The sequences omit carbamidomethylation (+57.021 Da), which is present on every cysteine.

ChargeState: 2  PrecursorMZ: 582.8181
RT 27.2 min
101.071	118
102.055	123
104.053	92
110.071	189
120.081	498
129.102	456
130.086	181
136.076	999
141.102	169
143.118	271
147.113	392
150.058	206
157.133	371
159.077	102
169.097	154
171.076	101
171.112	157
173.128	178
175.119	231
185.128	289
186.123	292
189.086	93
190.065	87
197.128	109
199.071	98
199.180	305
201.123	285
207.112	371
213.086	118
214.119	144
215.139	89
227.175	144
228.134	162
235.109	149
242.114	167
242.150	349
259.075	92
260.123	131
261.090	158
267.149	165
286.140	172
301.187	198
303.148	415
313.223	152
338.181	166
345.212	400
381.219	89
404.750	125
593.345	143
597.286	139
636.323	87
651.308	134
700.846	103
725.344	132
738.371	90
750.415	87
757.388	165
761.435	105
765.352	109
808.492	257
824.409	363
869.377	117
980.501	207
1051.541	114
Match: LAGVVQFDTSK
Estimated confidence: very high
Modified residues: none | Molecular formula: C52H85N13O17 | Calculated monoisotopic mass: 1163.6186 Da | Intensity explained: 29% | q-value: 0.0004 | Residues whose order the peaks leave open: F7-S10
Fragment assignments: 101.071 is Imm-Q, 120.081 is Imm-F, 129.102 is y1-H2O, 130.086 is y1-NH3, 147.113 is y1, 157.133 is a2, 185.128 is b2, 228.134 is internal AGV, 242.150 is b3, 597.286 is y5, 725.344 is y6, 824.409 is y7, 980.501 is y9, 1051.541 is y10

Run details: Source organism: Arabidopsis thaliana. Experimental condition: material: anthers; time: flower stage 12-15; genotype: wild type; extract: anti-FLAG immunoprecipitation. Protein cleavage by trypsin. Fragmentation: HCD; instrument: LTQ.